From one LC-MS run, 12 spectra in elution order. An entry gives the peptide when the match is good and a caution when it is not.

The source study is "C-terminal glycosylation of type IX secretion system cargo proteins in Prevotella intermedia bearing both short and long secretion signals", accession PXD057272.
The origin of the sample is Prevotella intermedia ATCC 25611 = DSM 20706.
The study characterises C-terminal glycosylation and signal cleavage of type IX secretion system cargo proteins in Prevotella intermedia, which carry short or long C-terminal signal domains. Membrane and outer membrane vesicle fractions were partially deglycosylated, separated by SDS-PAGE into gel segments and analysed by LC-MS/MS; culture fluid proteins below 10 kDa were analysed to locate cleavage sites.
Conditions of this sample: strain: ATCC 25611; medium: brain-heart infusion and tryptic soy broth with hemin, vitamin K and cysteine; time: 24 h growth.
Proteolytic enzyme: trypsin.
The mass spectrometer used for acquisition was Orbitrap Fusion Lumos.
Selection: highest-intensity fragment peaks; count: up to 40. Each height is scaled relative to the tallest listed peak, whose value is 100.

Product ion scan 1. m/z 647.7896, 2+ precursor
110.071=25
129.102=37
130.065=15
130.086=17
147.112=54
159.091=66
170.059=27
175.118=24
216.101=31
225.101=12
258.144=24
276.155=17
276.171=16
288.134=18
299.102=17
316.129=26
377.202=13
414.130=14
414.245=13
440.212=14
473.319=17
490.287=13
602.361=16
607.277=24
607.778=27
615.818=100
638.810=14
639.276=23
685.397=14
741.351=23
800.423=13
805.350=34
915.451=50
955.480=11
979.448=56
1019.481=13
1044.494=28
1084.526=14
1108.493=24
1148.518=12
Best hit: WEDDM(+15.99)EAVRK, 99%
Elemental formula: C54H83N15O20S; Order not fixed by the main ion series: D3-M5, A7-R9
Peak identities: y1-H2O at 129.102, y1-NH3 at 130.086, y1 at 147.112, W immonium at 159.091, a2 at 288.134, b2 at 316.129, y4 at 473.319, y5 at 602.361, precursor-NH3²⁺ at 639.276, y6-CH4SO at 685.397, y7-CH4SO at 800.423, y8-CH4SO at 915.451, y8 at 979.448, y9-CH4SO at 1044.494, y9 at 1108.493

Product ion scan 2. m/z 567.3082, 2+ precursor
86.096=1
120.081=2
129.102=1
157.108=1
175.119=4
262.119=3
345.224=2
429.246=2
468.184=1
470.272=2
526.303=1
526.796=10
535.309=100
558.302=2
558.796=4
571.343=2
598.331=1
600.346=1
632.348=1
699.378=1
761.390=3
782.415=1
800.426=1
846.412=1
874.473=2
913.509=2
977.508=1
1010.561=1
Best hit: RIAEGATM(+15.99)IR, 90%
Elemental formula: C46H84N16O15S; Protein: Pyridoxal 5'-phosphate synthase subunit PdxS (pdxS, A0A0S3UJQ7); Species: Prevotella intermedia; Order not fixed by the main ion series: I2-E4, G5-A6
Peak identities: L/I immonium at 86.096, y1-H2O at 157.108, y1 at 175.119, b4 at 470.272, precursor-CH4SO²⁺ at 535.309, precursor-H2O²⁺ at 558.302, precursor-NH3²⁺ at 558.796, b6 at 598.331, y6-CH4SO at 600.346, b7 at 699.378, b8-CH4SO at 782.415, y8-CH4SO at 800.426, b8 at 846.412, y9-CH4SO at 913.509, y9 at 977.508

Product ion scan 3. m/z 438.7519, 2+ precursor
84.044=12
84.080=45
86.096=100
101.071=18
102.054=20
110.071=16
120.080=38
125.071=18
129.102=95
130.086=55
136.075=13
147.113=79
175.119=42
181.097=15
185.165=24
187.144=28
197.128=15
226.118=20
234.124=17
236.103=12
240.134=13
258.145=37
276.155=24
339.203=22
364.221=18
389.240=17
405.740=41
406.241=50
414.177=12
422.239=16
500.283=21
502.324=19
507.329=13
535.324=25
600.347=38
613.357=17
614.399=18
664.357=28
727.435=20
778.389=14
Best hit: VLTM(+15.99)QIR, 55% or KSKAANEK picked at isotope +1, 5% or anything else, 40%
Peak identities (first sequence): Q-NH3 immonium at 84.044, L/I immonium at 86.096, Q immonium at 101.071, y1 at 175.119, a2 at 185.165, y5-CH4SO at 600.347, y5 at 664.357

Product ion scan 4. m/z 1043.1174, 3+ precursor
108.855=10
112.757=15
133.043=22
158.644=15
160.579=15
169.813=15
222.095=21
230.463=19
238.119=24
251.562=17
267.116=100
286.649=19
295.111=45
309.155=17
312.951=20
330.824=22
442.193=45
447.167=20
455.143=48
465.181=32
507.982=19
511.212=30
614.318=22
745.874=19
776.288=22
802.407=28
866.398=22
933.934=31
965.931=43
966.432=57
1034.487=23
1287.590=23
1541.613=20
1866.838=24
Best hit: MYC(+57.02)TPASADSIPSSQGQEDHVSM(+15.99)GANAATK, 60% or anything else, 40%
Peak identities: C(cam) immonium at 133.043, a2 at 267.116, b2 at 295.111, int. PASAD at 442.193, b3 at 455.143, y7-H2O at 614.318, y9-CH4SO at 802.407, y9 at 866.398, y19-CH4SO²⁺ at 933.934, y19²⁺ at 965.931, y19²⁺ 13C at 966.432

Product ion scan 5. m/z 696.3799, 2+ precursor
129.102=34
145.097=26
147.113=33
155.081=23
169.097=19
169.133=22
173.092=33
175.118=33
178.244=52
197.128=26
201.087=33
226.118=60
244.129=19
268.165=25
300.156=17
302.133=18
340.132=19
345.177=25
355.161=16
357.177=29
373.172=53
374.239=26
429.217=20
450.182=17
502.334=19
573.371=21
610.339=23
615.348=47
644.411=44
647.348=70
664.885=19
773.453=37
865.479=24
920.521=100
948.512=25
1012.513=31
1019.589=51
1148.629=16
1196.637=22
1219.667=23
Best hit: ATAEVFEAAKNLK, 99%
Elemental formula: C62H102N16O20; Order not fixed by the main ion series: A1-T2, N11-L12
Peak identities: y1-H2O at 129.102, a2 at 145.097, y1 at 147.113, b2-H2O at 155.081, b2 at 173.092, int. AE at 201.087, b3-H2O at 226.118, b3 at 244.129, int. AEV at 300.156, int. TAE at 302.133, a4 at 345.177, b4-H2O at 355.161, b4 at 373.172, y3 at 374.239, y4 at 502.334, y5 at 573.371, y11²⁺ at 610.339, y6 at 644.411, y7 at 773.453, y8 at 920.521, y9 at 1019.589, y10 at 1148.629, y11 at 1219.667

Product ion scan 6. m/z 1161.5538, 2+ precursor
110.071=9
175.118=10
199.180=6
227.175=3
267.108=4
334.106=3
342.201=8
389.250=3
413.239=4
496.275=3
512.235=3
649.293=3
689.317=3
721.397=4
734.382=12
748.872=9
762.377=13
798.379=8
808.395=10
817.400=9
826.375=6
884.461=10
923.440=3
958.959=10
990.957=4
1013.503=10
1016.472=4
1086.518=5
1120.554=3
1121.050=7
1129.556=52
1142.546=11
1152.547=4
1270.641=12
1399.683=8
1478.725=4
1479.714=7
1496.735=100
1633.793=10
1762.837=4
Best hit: LIDAM(+15.99)EHPEKEEYANFTIR, 99%
Elemental formula: C102H156N26O34S; Order not fixed by the main ion series: A14-F16, T17-I18
Peak identities: H immonium at 110.071, y1 at 175.118, a2 at 199.180, b2 at 227.175, int. EH at 267.108, int. DAM(+15.99) at 334.106, b3 at 342.201, y3 at 389.250, b4 at 413.239, b5-CH4SO at 496.275, b6 at 689.317, y6 at 721.397, y12²⁺ at 748.872, b7-CH4SO at 762.377, a7 at 798.379, y13-H2O²⁺ at 808.395, y13²⁺ at 817.400, b7 at 826.375, y7 at 884.461, y16-CH4SO²⁺ at 958.959, y16²⁺ at 990.957, y8 at 1013.503, precursor-CH4SO²⁺ at 1129.556, y9 at 1142.546, precursor-H2O²⁺ at 1152.547, y10 at 1270.641, y11 at 1399.683, y12-H2O at 1478.725, y12-NH3 at 1479.714, y12 at 1496.735, y13 at 1633.793, y14 at 1762.837

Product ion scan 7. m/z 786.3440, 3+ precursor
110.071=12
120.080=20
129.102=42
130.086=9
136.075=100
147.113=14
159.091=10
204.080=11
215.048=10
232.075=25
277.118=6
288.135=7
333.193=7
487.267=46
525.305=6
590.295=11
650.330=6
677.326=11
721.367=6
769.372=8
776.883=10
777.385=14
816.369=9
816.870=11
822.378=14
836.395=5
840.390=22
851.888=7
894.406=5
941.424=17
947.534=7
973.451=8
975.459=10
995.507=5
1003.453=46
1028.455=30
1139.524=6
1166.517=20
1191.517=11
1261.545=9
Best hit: (-17.03)-QLVEHSYYYYSGDDESKYK, 99%
Elemental formula: C108H145N23O37; Protein: Uncharacterized protein (CUB97_08005, A0A2D3M5J7); Species: Prevotella intermedia; Order not fixed by the main ion series: Q1-H5, G12-D13, D14-E15, S16-Y18
Peak identities: H immonium at 110.071, y1-H2O at 129.102, y1-NH3 at 130.086, Y immonium at 136.075, y1 at 147.113, y4 at 525.305, b5 at 590.295, b6 at 677.326, y6 at 769.372, b7-H2O at 822.378, b7 at 840.390, y8 at 941.424, a8 at 975.459, b8 at 1003.453, y9 at 1028.455, b9 at 1166.517, y10 at 1191.517
Probably mixed in: AC(+57.02)FEM(+15.99)AGAEIC(+57.02)QHDAYPGWK/3 at m/z 786.33, with b2 at 232.075, y2 at 333.193, y4 at 487.267, y5 at 650.330, y6 at 721.367, y7 at 836.395, y8 at 973.451, y10 at 1261.545

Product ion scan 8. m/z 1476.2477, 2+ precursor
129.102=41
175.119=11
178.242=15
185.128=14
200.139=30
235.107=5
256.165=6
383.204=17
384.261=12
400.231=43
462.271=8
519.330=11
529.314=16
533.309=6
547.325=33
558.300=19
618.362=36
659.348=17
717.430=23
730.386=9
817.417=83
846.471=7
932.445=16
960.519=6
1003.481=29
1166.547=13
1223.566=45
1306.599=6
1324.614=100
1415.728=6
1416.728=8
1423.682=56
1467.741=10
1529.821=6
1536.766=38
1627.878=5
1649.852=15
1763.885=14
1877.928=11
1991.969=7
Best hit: ALAKYAVENNNNLLVTGYADSATGTPQR, 99%
Elemental formula: C127H203N37O44; Protein: Cell envelope biogenesis protein OmpA (CUB97_07090, A0A2M8MBD6); Species: Prevotella intermedia; Order not fixed by the main ion series: A1-L2, G24-T25, P26-Q27
Peak identities: y1 at 175.119, b2 at 185.128, int. AK at 200.139, int. YA at 235.107, b3 at 256.165, y3-NH3 at 383.204, b4 at 384.261, y3 at 400.231, int. KYAV at 462.271, a5 at 519.330, b5-H2O at 529.314, b5 at 547.325, y5 at 558.300, b6 at 618.362, y6 at 659.348, b7 at 717.430, y7 at 730.386, y8 at 817.417, b8 at 846.471, y9 at 932.445, b9 at 960.519, y10 at 1003.481, y11 at 1166.547, y12 at 1223.566, y13-H2O at 1306.599, y13 at 1324.614, b13 at 1415.728, b13 13C at 1416.728, y14 at 1423.682, precursor-NH3²⁺ at 1467.741, y15 at 1536.766, b15 at 1627.878, y16 at 1649.852, y17 at 1763.885, y18 at 1877.928, y19 at 1991.969

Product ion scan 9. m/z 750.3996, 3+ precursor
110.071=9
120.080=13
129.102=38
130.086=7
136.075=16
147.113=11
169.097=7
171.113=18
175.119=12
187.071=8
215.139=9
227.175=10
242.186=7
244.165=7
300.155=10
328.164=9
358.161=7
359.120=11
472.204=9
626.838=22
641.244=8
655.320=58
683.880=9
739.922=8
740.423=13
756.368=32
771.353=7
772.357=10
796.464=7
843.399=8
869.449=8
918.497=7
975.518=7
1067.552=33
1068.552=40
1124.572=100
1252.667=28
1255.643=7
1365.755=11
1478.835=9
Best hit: IGENDEILLKGPTITPGYYR, 99%
Elemental formula: C102H161N25O32; Order not fixed by the main ion series: D5-E6, P12-T13, P16-Y19
Peak identities: Y immonium at 136.075, b2 at 171.113, y1 at 175.119, int. GE at 187.071, int. TI at 215.139, int. IL at 227.175, int. LK at 242.186, b3 at 300.155, y5²⁺ at 328.164, int. DEI at 358.161, int. END at 359.120, int. NDEI at 472.204, y11²⁺ at 626.838, b6-NH3 at 641.244, y5 at 655.320, y13²⁺ at 739.922, y13²⁺ 13C at 740.423, y6 at 756.368, b7 at 771.353, y14²⁺ at 796.464, y7 at 869.449, y16²⁺ at 918.497, y17²⁺ at 975.518, y9 at 1067.552, y19²⁺ at 1068.552, y10 at 1124.572, y11 at 1252.667, y12 at 1365.755, y13 at 1478.835

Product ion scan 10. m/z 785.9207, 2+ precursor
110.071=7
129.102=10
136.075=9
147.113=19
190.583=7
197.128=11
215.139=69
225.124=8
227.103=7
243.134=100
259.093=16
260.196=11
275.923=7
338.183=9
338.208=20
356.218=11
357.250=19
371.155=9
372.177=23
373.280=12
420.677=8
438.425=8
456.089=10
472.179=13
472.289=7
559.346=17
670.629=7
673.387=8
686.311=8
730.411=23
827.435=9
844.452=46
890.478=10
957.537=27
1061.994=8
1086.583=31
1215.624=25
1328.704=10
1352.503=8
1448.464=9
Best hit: EILEELNGNADLLK, 99%
Elemental formula: C68H115N17O25; Protein: Elongation factor G (fusA, A0A0S3UJJ2); Species: Prevotella intermedia; Order not fixed by the main ion series: E1-I2, A10-D11
Peak identities: y1-H2O at 129.102, y1 at 147.113, a2 at 215.139, b2-H2O at 225.124, b2 at 243.134, int. EE at 259.093, y2 at 260.196, b3-H2O at 338.208, b3 at 356.218, int. LEE at 372.177, y3 at 373.280, y5 at 559.346, y6 at 673.387, y7 at 730.411, y8-NH3 at 827.435, y8 at 844.452, y9 at 957.537, y10 at 1086.583, y11 at 1215.624, y12 at 1328.704

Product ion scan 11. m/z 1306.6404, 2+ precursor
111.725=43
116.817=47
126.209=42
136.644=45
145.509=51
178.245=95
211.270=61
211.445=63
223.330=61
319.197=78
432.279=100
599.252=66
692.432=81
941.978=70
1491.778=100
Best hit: STDQNDVTLFSGADQNLNFILATK, 60% or anything else, 40%
Peak identities: y3 at 319.197, y4 at 432.279, y6 at 692.432, y14 at 1491.778

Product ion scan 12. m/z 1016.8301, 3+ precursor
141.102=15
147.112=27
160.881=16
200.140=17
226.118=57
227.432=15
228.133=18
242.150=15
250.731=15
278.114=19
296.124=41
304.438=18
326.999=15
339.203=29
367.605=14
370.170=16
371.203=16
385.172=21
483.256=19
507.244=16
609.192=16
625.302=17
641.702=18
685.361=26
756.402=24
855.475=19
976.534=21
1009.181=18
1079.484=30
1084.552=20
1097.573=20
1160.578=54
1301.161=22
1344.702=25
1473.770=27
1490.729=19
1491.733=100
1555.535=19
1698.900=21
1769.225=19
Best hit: ESPAPGGGTISAYM(+15.99)GALGAALGTM(+15.99)VANLSSHK, 90%
Elemental formula: C129H210N36O45S2; Order not fixed by the main ion series: E1-A4, P5-A19, A20-L21, G22-M24, N27-S29, S30-H31
Peak identities: y1 at 147.112, int. APG at 226.118, int. GAL at 242.150, b3-H2O at 296.124, int. PGGGT at 370.170, y3 at 371.203, b4 at 385.172, int. PGGGTI at 483.256, y6 at 685.361, y7 at 756.402, y8 at 855.475, y11 at 1160.578, y13 at 1344.702